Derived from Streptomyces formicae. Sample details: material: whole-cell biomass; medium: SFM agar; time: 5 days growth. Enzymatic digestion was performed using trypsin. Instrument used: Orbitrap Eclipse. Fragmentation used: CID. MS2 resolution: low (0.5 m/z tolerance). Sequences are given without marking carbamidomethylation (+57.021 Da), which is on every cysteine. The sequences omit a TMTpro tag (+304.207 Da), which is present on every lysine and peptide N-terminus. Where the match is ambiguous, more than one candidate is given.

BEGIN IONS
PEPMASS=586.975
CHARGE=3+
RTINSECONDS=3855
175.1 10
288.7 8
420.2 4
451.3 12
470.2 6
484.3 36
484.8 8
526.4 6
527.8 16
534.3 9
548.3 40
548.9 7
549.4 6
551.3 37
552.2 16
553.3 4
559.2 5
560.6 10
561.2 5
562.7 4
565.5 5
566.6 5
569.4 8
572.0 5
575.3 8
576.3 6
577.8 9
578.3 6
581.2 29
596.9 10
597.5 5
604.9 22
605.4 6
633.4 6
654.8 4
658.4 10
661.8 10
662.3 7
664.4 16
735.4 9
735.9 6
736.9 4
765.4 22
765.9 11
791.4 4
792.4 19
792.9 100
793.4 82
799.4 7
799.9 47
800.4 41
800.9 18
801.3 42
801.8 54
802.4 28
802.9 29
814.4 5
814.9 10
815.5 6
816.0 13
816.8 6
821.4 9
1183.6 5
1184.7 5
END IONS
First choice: RDVYEQLGGFDR 0.99
Modifications: only the fixed ones
Elemental formula: C71[13C]7H120N20[15N]2O24
Explained intensity: 38%
Taxon: Streptomyces formicae
Residues the ladder does not order: R1-D2, V3-E5
Interpreted peaks:
- 175.1: y1
- 551.3: y5
- 664.4: y6
- 792.4: y7
- 1183.6: y10
- 288.7: b2++
- 484.3: b5++
- 604.9: b7++
- 633.4: b8++
- 661.8: b9++
- 735.4: b10++
- 792.9: b11++
- 658.4: b3-NH3
- 821.4: b4-NH3
- 548.3: a2 or b6++
- 581.2: prec-H2O+++
- 552.2: y5 M+1